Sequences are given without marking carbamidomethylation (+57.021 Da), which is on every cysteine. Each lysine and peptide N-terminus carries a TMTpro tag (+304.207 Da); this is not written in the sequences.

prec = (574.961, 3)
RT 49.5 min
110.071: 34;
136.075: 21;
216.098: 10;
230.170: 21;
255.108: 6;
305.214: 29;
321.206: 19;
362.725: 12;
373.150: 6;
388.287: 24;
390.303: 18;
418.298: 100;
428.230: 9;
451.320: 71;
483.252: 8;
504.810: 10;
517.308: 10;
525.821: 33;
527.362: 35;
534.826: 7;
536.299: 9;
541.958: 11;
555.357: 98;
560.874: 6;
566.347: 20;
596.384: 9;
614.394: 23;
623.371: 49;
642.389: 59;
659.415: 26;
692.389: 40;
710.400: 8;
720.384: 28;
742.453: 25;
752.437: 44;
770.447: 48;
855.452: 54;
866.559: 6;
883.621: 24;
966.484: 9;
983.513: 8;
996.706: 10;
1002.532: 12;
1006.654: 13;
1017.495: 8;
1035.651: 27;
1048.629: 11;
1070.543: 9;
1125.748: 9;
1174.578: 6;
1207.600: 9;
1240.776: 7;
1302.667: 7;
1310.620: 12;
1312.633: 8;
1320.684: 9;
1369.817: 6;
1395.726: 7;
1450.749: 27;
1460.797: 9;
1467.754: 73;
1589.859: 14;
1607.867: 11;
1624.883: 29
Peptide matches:
* LHSQYS[+79.9663]GDK | 99%
PTMs: phosphorylation on S6
Calculated monoisotopic mass: 1721.8635 Da
Share of listed intensity explained: 59%
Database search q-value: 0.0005
Protein: Protein transport protein Sec16B (Sec16b, Q91XT4)
Position in protein: 32-40
Organism: Mus musculus
Marked peaks: [(110.071, "H immonium"), (136.075, "Y immonium"), (216.098, "int. SQ"), (305.214, "tag ion"), (390.303, "a1+"), (418.298, "b1+"), (428.230, "y5-H3PO4++"), (451.320, "y1+"), (527.362, "a2+"), (555.357, "b2+"), (566.347, "y2+"), (614.394, "a3+"), (623.371, "y3+"), (642.389, "b3+"), (692.389, "y4-H3PO4+"), (742.453, "a4+"), (752.437, "b4-H2O+"), (770.447, "b4+"), (855.452, "y5-H3PO4+"), (983.513, "y6-H3PO4+"), (1002.532, "b6-H3PO4+"), (1070.543, "y7-H3PO4+"), (1174.578, "b8-H3PO4+"), (1207.600, "y8-H3PO4+")]

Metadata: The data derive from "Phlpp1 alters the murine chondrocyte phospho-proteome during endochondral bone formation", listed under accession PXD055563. Taxon: Mus musculus. Sample details: material: chondrocytes; extract: phosphopeptide enriched (Fe-NTA); fraction: 12. Protease for the digest: trypsin. Which instrument? Orbitrap Fusion Lumos.